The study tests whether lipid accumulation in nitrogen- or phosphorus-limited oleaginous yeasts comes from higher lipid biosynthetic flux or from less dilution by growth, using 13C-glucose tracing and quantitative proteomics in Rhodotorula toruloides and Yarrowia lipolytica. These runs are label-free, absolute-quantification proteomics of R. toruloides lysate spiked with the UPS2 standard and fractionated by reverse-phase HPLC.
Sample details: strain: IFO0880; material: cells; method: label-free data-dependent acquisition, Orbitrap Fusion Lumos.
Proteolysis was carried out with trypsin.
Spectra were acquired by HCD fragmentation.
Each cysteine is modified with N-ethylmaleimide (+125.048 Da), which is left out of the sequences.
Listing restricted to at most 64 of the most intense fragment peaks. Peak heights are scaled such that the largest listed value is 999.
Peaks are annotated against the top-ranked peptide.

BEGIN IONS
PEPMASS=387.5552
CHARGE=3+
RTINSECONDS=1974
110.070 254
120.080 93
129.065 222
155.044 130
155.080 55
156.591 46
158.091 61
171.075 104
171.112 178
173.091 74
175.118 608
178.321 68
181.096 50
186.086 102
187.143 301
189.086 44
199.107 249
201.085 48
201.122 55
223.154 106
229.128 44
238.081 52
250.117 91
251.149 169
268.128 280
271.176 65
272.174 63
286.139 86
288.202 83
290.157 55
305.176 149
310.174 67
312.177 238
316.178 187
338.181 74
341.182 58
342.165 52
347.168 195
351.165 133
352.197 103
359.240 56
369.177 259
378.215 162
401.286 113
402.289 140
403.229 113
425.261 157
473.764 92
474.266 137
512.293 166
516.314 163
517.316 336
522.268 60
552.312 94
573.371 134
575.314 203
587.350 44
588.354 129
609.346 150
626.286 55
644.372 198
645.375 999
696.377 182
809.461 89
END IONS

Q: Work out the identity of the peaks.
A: 175.118 (y1); 312.177 (y2); 156.591 (y2^2+); 425.261 (y3); 512.293 (y4); 609.346 (y5); 305.176 (y5^2+); 696.377 (y6); 809.461 (y7); 473.764 (y8^2+); 352.197 (b3); 552.312 (b5); 158.091 (y1-NH3); 316.178 (b6-H2O^2+); 187.143 (a2); 338.181 (int(HLS)); 110.070 (imm(H))

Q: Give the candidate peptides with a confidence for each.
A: TLHLSPSLHR
Reliability: secure, 99%

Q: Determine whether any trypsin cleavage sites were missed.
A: Missed sites: 0.

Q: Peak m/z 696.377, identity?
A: For m/z 696.377, the assignment is y6: the last 6 residues (SPSLHR), charge 1+.

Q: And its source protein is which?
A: branched-chain-amino-acid transaminase (AAT19DRAFT_14610, A0A2T0A8C0, Rhodotorula toruloides), residues 25 to 34 (not unique: other genes encoding it, 1).

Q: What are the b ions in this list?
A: b3 and b5.